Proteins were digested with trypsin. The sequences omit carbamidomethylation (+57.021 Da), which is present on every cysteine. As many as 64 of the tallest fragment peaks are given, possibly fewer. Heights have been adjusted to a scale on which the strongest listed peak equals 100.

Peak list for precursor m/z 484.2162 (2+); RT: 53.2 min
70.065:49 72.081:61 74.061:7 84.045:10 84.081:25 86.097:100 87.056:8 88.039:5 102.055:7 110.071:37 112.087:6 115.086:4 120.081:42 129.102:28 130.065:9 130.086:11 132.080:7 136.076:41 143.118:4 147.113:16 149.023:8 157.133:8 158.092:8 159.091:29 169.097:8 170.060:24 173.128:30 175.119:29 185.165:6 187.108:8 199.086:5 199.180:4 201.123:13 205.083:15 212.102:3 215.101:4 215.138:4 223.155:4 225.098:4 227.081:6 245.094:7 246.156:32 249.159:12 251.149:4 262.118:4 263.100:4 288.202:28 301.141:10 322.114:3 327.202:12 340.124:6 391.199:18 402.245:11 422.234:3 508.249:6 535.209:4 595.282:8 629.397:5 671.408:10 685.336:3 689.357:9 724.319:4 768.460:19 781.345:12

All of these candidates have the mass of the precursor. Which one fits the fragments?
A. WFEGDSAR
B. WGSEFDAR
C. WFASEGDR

(B)
Matched ions (b and y): 3 for A, 5 for B and 2 for C.

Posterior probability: 98%
Peak annotations:
- 175.119: y1
- 246.156: y2
- 508.249: y4
- 724.319: y6
- 781.345: y7
- 158.092: y1-17
- 84.045: Imm-E-18
- 88.039: Imm-D
- 102.055: Imm-E
- 112.087: Imm-R-17
- 120.081: Imm-F
- 159.091: Imm-W